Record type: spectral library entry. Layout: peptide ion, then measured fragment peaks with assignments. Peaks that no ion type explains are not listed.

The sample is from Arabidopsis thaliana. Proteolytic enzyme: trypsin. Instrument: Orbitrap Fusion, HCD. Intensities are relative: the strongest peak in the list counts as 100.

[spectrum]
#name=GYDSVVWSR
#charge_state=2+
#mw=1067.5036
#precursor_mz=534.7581
n | m/z | intensidade | atribuição
1 | 136.076 | 61 | Imm-Y
2 | 158.092 | 6 | y1-NH3
3 | 175.119 | 52 | y1
4 | 193.097 | 100 | a2
5 | 221.092 | 26 | b2
6 | 262.151 | 11 | y2
7 | 336.119 | 18 | b3
8 | 405.141 | 8 | b4-H2O
9 | 431.200 | 7 | y3-NH3
10 | 448.230 | 28 | y3
11 | 547.298 | 71 | y4
12 | 646.364 | 21 | y5
13 | 733.397 | 44 | y6
14 | 830.418 | 8 | y7-H2O
15 | 848.423 | 60 | y7
How sure: 0.99

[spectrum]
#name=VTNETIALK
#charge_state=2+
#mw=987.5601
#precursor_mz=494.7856
n | m/z | intensidade | atribuição
1 | 84.080 | 7 | Imm-K-NH3
2 | 86.096 | 18 | Imm-L/I
3 | 87.055 | 10 | Imm-N
4 | 129.102 | 15 | y1-H2O
5 | 130.086 | 9 | y1-NH3
6 | 147.113 | 23 | y1
7 | 173.128 | 87 | a2
8 | 183.113 | 12 | b2-H2O
9 | 201.123 | 47 | b2
10 | 216.098 | 9 | TN internal
11 | 244.093 | 9 | NE internal
12 | 260.196 | 17 | y2
13 | 315.164 | 7 | b3
14 | 327.130 | 13 | TNE-H2O internal
15 | 331.234 | 38 | y3
16 | 344.183 | 6 | ETI internal
17 | 345.141 | 17 | TNE internal
18 | 444.317 | 20 | y4
19 | 446.191 | 10 | TNET internal
20 | 545.366 | 42 | y5
21 | 674.408 | 34 | y6
22 | 788.452 | 100 | y7
23 | 871.492 | 8 | y8-H2O
24 | 872.468 | 10 | y8-NH3
25 | 889.499 | 77 | y8
How sure: 0.99

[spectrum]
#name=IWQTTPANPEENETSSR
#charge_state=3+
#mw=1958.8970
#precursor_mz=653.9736
n | m/z | intensidade | atribuição
1 | 141.102 | 32 | PA-CO internal
2 | 159.091 | 14 | Imm-W
3 | 169.097 | 10 | PA internal
4 | 175.118 | 7 | y1
5 | 199.108 | 21 | TP internal
6 | 212.103 | 8 | NP internal
7 | 227.102 | 20 | PE internal
8 | 262.154 | 7 | y2
9 | 272.176 | 22 | a2
10 | 283.140 | 27 | PAN internal
11 | 300.172 | 28 | b2
12 | 315.146 | 15 | WQ internal
13 | 349.187 | 7 | y3
14 | 356.147 | 9 | PEE internal
15 | 428.231 | 18 | b3
16 | 450.231 | 31 | y4
17 | 509.238 | 5 | PANPE internal
18 | 511.267 | 7 | b4-H2O
19 | 515.726 | 18 | y9-H2O++
20 | 524.732 | 72 | y9++
21 | 579.276 | 13 | y5
22 | 581.758 | 6 | y10++
23 | 612.314 | 17 | b5-H2O
24 | 630.325 | 11 | b5
25 | 665.796 | 16 | y12++
26 | 693.317 | 50 | y6
27 | 804.349 | 11 | y7-H2O
28 | 805.340 | 15 | y7-NH3
29 | 822.362 | 93 | y7
30 | 912.465 | 11 | b8
31 | 933.392 | 21 | y8-H2O
32 | 951.401 | 27 | y8
33 | 1030.448 | 11 | y9-H2O
34 | 1031.443 | 11 | y9-NH3
35 | 1048.456 | 100 | y9
36 | 1162.495 | 10 | y10
37 | 1330.605 | 7 | y12
How sure: 0.99

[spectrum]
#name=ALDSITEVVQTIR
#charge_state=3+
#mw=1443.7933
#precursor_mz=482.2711
n | m/z | intensidade | atribuição
1 | 101.071 | 3 | Imm-Q
2 | 102.055 | 6 | Imm-E
3 | 157.133 | 51 | a2
4 | 158.092 | 4 | y1-NH3
5 | 173.128 | 7 | SI-CO internal
6 | 175.119 | 21 | y1
7 | 185.128 | 18 | b2
8 | 187.144 | 4 | IT-CO internal
9 | 197.128 | 4 | IT-H2O internal
10 | 201.123 | 5 | SI internal
11 | 203.066 | 7 | DS internal
12 | 203.103 | 4 | TE-CO internal
13 | 213.087 | 5 | TE-H2O internal
14 | 215.139 | 5 | IT internal
15 | 228.134 | 5 | VQ internal
16 | 229.118 | 4 | LD internal
17 | 231.098 | 13 | TE internal
18 | 250.153 | 7 | y4-H2O++
19 | 271.176 | 5 | y2-NH3
20 | 288.203 | 9 | y2
21 | 298.140 | 13 | LDS-H2O internal
22 | 300.156 | 8 | b3
23 | 308.692 | 4 | y5++
24 | 316.150 | 5 | LDS internal
25 | 330.166 | 6 | TEV internal
26 | 369.177 | 12 | b4-H2O
27 | 372.224 | 3 | y3-NH3
28 | 387.188 | 9 | b4
29 | 389.251 | 39 | y3
30 | 417.197 | 4 | DSIT internal
31 | 499.299 | 17 | y4-H2O
32 | 517.308 | 100 | y4
33 | 583.306 | 7 | b6-H2O
34 | 598.366 | 5 | y5-H2O
35 | 599.353 | 3 | y5-NH3
36 | 616.376 | 73 | y5
37 | 712.351 | 9 | b7-H2O
38 | 715.444 | 33 | y6
39 | 730.363 | 7 | b7
40 | 826.474 | 5 | y7-H2O
41 | 844.485 | 23 | y7
42 | 927.526 | 4 | y8-H2O
43 | 945.533 | 28 | y8
How sure: 0.99

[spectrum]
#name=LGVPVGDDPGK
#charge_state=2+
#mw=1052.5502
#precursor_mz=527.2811
n | m/z | intensidade | atribuição
1 | 86.096 | 18 | Imm-L/I
2 | 129.102 | 11 | y1-H2O
3 | 143.118 | 5 | a2
4 | 147.112 | 5 | y1
5 | 169.134 | 29 | VP-CO internal
6 | 171.113 | 20 | b2
7 | 197.129 | 16 | VP internal
8 | 204.135 | 7 | y2
9 | 270.182 | 8 | b3
10 | 283.177 | 4 | y3-H2O
11 | 301.187 | 100 | y3
12 | 369.179 | 4 | PVGD internal
13 | 392.696 | 64 | y8++
14 | 416.215 | 4 | y4
15 | 484.204 | 69 | PVGDD internal
16 | 588.264 | 42 | y6
17 | 687.331 | 17 | y7
18 | 766.377 | 6 | y8-H2O
19 | 784.383 | 79 | y8
How sure: 0.99